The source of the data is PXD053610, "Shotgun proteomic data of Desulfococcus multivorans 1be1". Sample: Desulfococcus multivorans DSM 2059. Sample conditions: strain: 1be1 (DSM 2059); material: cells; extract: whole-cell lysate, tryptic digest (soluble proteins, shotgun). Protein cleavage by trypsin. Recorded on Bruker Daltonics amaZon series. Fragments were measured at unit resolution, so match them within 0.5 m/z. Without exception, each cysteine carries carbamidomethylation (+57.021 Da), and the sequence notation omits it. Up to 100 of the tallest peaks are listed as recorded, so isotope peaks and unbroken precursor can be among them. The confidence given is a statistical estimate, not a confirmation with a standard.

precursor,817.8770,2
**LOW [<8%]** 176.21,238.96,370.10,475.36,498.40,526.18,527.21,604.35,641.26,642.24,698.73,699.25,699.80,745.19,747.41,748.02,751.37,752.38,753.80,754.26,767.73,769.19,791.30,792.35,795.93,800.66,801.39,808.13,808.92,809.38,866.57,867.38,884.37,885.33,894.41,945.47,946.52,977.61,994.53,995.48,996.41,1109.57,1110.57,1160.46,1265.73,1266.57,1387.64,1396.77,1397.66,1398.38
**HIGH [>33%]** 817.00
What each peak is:
475.36	y4
604.35	y5
751.37	y6
866.57	y7
994.53	y8
1109.57	y9
1265.73	y11
1396.77	y12
698.73	y12(2+)
767.73	y13(2+)
238.96	b2
370.10	b3
526.18	b5
641.26	b6
769.19	b7
884.37	b8
1160.46	b10
1387.64	b12
808.92	prec-H2O(2+)
642.24	b6+i
885.33	b8+i
995.48	y8+i
1110.57	y9+i
1266.57	y11+i
1397.66	y12+i
Proposed peptide: THMGVDQDFENLTK (0.99)
Theoretical neutral mass: 1633.7406 Da
Mass error: -0.7 ppm
From protein: Carbon monoxide dehydrogenase (dsmv_0197, S7TNN8)
Protein positions: 207-220
Observed mass: 1633.739 Da